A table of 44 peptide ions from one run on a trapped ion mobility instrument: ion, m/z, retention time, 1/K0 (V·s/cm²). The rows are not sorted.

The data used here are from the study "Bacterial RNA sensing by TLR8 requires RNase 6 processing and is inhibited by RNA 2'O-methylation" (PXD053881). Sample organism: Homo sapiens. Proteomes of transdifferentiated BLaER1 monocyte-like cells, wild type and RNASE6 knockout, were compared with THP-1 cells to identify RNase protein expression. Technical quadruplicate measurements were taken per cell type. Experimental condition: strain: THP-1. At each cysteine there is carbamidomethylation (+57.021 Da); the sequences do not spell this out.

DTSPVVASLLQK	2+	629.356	64.5	0.937
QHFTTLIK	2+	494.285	21.4	0.849
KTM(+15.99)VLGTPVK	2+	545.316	25.1	0.918
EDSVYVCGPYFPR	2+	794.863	63.2	1.035
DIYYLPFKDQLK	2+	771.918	71.3	1.083
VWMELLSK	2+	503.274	67.1	0.823
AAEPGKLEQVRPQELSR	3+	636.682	27.7	0.933
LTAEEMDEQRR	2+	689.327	10.7	0.972
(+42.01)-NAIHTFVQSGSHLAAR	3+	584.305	43.1	0.861
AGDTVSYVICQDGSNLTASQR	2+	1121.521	58.1	1.279
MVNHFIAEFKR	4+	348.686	34.8	0.704
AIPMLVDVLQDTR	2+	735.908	85.4	1.019
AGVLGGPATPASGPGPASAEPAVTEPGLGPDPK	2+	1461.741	66.0	1.397
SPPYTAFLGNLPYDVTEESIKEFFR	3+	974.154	94.4	1.027
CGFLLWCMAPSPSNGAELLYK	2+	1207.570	89.5	1.307
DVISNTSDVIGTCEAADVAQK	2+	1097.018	63.6	1.215
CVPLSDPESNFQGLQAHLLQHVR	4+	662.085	74.5	0.909
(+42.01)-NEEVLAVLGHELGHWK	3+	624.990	85.1	0.881
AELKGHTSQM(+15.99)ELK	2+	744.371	6.6	1.007
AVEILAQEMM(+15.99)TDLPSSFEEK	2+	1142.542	80.5	1.254
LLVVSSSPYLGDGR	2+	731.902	61.1	0.990
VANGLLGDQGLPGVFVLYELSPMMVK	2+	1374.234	95.2	1.384
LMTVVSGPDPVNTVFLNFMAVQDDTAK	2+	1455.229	93.5	1.419
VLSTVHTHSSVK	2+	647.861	6.2	0.955
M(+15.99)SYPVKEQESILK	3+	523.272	53.4	0.768
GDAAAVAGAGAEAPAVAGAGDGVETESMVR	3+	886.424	59.5	1.129
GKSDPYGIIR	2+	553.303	22.4	0.880
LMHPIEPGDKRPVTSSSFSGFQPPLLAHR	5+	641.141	62.4	0.981
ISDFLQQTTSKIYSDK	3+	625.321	42.7	0.893
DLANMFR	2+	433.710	57.4	0.760
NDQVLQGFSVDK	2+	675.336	49.9	0.970
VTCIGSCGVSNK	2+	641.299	13.1	0.919
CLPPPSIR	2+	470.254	23.0	0.829
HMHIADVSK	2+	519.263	7.4	0.860
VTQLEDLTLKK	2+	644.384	36.5	0.964
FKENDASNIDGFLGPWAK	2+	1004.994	74.2	1.179
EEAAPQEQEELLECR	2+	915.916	43.0	1.075
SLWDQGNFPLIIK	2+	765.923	86.2	1.028
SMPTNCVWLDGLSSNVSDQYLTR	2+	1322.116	83.3	1.359
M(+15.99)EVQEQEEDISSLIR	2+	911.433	63.6	1.093
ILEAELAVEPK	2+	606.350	51.0	0.931
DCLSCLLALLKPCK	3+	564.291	89.4	0.831
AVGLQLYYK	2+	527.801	50.8	0.872
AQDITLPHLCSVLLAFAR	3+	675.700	89.1	0.906